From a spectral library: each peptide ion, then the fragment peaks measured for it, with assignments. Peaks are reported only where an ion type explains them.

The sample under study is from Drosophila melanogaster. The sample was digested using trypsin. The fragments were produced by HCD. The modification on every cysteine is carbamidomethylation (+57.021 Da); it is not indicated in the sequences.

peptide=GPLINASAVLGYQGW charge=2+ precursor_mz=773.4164
101.072 -- 0.173 [Imm-Q]
127.087 -- 0.162 [a2]
136.076 -- 1.000 [Imm-Y]
155.082 -- 0.216 [b2]
159.092 -- 0.257 [Imm-W]
205.098 -- 0.403 [y1]
240.171 -- 0.073 [a3]
244.110 -- 0.094 [y2-H2O]
262.120 -- 0.348 [y2]
268.167 -- 0.213 [b3]
349.152 -- 0.120 [GYQ internal]
353.256 -- 0.090 [a4]
372.168 -- 0.234 [y3-H2O]
381.252 -- 0.089 [b4]
390.178 -- 0.109 [y3]
462.238 -- 0.090 [LGYQ internal]
549.306 -- 0.086 [b6-NH3]
553.245 -- 0.086 [y4]
724.403 -- 0.086 [b8]
823.469 -- 0.137 [b9]
993.578 -- 0.126 [b11]
Certainty: fairly confident

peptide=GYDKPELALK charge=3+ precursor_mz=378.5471
129.103 -- 0.607 [y1-H2O]
130.087 -- 0.111 [y1-NH3]
136.076 -- 1.000 [Imm-Y]
147.113 -- 0.194 [y1]
193.098 -- 0.546 [a2]
221.093 -- 0.040 [b2]
260.197 -- 0.068 [y2]
331.236 -- 0.076 [y3]
340.188 -- 0.076 [PEL internal]
411.225 -- 0.105 [PELA internal]
444.320 -- 0.078 [y4]
457.274 -- 0.048 [y8²⁺]
524.310 -- 0.044 [PELAL internal]
670.416 -- 0.444 [y6]
Certainty: confident

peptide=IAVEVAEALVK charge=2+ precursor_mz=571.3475
102.056 -- 0.033 [Imm-E]
129.103 -- 0.039 [y1-H2O]
130.087 -- 0.050 [y1-NH3]
143.119 -- 0.116 [AV-CO internal]
147.114 -- 0.113 [y1]
157.134 -- 0.541 [a2]
171.114 -- 0.104 [AV internal]
185.129 -- 1.000 [b2]
201.088 -- 0.044 [AE internal]
201.124 -- 0.265 [VE-CO internal]
229.119 -- 0.340 [VE internal]
246.182 -- 0.123 [y2]
272.125 -- 0.098 [AEA internal]
284.198 -- 0.167 [b3]
300.156 -- 0.134 [AVE internal]
314.173 -- 0.046 [EAL internal]
328.188 -- 0.039 [VEV internal]
359.267 -- 0.092 [y3]
371.195 -- 0.055 [VAEA internal]
385.209 -- 0.082 [AEAL internal]
385.246 -- 0.045 [a4]
399.225 -- 0.068 [AVEV internal]
412.292 -- 0.029 [y4-H2O]
413.241 -- 0.100 [b4]
429.200 -- 0.028 [EVAE internal]
430.304 -- 0.146 [y4]
559.347 -- 0.106 [y5]
583.348 -- 0.055 [b6]
630.385 -- 0.384 [y6]
712.392 -- 0.074 [b7]
729.453 -- 0.548 [y7]
840.490 -- 0.082 [y8-H2O]
858.497 -- 0.592 [y8]
957.565 -- 0.454 [y9]
1028.603 -- 0.252 [y10]
Certainty: confident

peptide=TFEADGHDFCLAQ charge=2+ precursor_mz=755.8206
101.072 -- 0.325 [Imm-Q]
110.072 -- 0.316 [Imm-H]
120.082 -- 0.496 [Imm-F]
130.051 -- 0.564 [y1-NH3]
147.077 -- 1.000 [y1]
201.088 -- 0.246 [y2-NH3]
218.114 -- 0.463 [y2]
221.130 -- 0.699 [a2]
249.124 -- 0.349 [b2]
873.339 -- 0.188 [b8]
1020.408 -- 0.256 [b9]
1180.439 -- 0.313 [b10]
1293.528 -- 0.151 [b11]
Certainty: confident

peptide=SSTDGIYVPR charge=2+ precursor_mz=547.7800
136.076 -- 0.061 [Imm-Y]
147.077 -- 0.218 [a2]
157.062 -- 0.066 [b2-H2O]
161.093 -- 0.047 [ST-CO internal]
171.077 -- 0.074 [ST-H2O internal]
175.072 -- 0.168 [b2]
175.120 -- 0.318 [y1]
189.088 -- 0.067 [ST internal]
199.072 -- 0.040 [TD-H2O internal]
217.083 -- 0.081 [TD internal]
255.146 -- 0.149 [y2-NH3]
256.094 -- 0.091 [TDG-H2O internal]
258.110 -- 0.105 [b3-H2O]
272.173 -- 0.350 [y2]
274.104 -- 0.098 [TDG internal]
286.141 -- 0.040 [DGI internal]
371.242 -- 0.155 [y3]
430.158 -- 0.039 [b5-H2O]
534.306 -- 1.000 [y4]
647.391 -- 0.211 [y5]
704.412 -- 0.663 [y6]
819.439 -- 0.412 [y7]
902.473 -- 0.032 [y8-H2O]
920.486 -- 0.268 [y8]
Certainty: confident

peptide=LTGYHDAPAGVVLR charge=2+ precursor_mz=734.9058
110.072 -- 0.537 [Imm-H]
136.076 -- 0.273 [Imm-Y]
175.120 -- 0.635 [y1]
187.145 -- 0.167 [a2]
199.145 -- 0.103 [VV internal]
215.140 -- 0.264 [b2]
228.135 -- 0.108 [AGV internal]
244.167 -- 0.101 [a3]
253.095 -- 0.191 [HD internal]
254.150 -- 0.266 [b3-H2O]
271.177 -- 0.086 [y2-NH3]
272.162 -- 0.127 [b3]
288.204 -- 0.316 [y2]
387.272 -- 0.087 [y3]
517.792 -- 0.321 [y10²⁺]
544.293 -- 0.160 [a5]
572.288 -- 0.166 [b5]
669.302 -- 0.090 [b6-H2O]
678.362 -- 0.122 [y13²⁺]
687.312 -- 0.230 [b6]
711.454 -- 1.000 [y7]
725.892 -- 0.278 [precursor-H2O²⁺]
758.349 -- 0.231 [b7]
782.492 -- 0.994 [y8]
897.519 -- 0.861 [y9]
1034.580 -- 0.436 [y10]
1181.603 -- 0.108 [b12]
Certainty: confident